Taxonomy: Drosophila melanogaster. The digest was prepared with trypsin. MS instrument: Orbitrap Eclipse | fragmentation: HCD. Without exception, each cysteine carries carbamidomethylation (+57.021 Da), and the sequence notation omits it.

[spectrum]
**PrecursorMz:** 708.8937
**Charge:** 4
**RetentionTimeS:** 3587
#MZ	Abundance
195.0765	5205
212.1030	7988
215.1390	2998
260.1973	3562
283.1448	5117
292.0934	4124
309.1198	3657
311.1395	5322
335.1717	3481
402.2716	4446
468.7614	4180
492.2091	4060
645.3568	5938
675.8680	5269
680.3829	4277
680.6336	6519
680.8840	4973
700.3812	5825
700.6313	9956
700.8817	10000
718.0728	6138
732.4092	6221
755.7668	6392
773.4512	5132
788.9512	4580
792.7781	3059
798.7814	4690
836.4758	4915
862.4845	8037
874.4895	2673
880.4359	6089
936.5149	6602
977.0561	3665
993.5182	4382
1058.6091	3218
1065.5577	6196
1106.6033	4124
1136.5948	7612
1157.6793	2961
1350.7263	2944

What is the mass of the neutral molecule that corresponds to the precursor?
The neutral mass is 2831.546 Da, from (m/z − 1.00728) × 4.

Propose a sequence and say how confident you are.
NPNLELAQTKFLLTLAEYKQDAALK
Conf.: 99%

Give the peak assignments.
b2-NH3 195.08
b2 212.10
int LT 215.14
y2 260.20
b3-NH3 309.12
y4 402.27
y8 2+ 468.76
y6 645.36
y12 2+ 675.87
y24 4+ 680.38
y24 4+ isotope 680.63
y24 4+ 2nd isotope 680.88
y19 3+ 718.07
y13 2+ 732.41
y20 3+ 755.77
y7 773.45
y14 2+ 788.95
y21 3+ 798.78
y22 3+ 836.48
y15 2+ 862.48
y23 3+ 874.49
y8 936.51
y17 2+ 977.06
y9 1065.56
y10 1136.59
y12 1350.73